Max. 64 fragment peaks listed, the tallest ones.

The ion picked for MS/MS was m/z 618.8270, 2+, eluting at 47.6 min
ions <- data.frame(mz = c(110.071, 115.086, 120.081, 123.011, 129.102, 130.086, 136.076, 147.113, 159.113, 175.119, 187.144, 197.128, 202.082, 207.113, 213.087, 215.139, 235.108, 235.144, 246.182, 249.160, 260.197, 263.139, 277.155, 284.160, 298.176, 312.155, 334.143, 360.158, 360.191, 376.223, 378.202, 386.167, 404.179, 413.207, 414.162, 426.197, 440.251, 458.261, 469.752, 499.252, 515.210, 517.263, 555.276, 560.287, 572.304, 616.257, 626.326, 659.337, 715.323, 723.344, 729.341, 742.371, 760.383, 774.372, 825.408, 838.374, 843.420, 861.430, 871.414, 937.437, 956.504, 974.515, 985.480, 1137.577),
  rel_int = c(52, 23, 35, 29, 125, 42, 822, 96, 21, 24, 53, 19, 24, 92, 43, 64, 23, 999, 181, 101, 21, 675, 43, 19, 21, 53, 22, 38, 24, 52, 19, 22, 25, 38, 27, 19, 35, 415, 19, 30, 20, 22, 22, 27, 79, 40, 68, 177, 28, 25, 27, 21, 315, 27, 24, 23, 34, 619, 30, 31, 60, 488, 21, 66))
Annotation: 235.144 (a2); 136.076 (Y immonium); 263.139 (b2); 861.430 (y8); 974.515 (y9); 458.261 (y4); 760.383 (y7); 246.182 (y2); 659.337 (y6); 129.102 (y1-18); 249.160 (internal-YL-28); 147.113 (y1); 572.304 (y5); 1137.577 (y10); 215.139 (internal-LT); 956.504 (y9-18); 187.144 (internal-LT-28); 312.155 (internal-PDV); 376.223 (b3); 277.155 (internal-YL); 213.087 (internal-PD); 130.086 (y1-17); 440.251 (y4-18); 843.420 (y8-18); 414.162 (internal-SNPD); 560.287 (y10-18^2); 404.179 (internal-TTSN); 360.191 (internal-YLT-18); 202.082 (internal-SN); 555.276 (y5-17); 742.371 (y7-18); 378.202 (internal-YLT); 426.197 (internal-NPDV); 197.128 (internal-LT-18)
Candidates, best first:
* VYLTTSNPDVK, 99%
Mods: none
Elemental formula: C55H89N13O19
Error: -0.3 ppm
Explained intensity: 87%
Bond coverage: 9 of 10

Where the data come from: Protease used: trypsin. The fragmentation method was HCD, and the measurements were made on Orbitrap Exploris 480.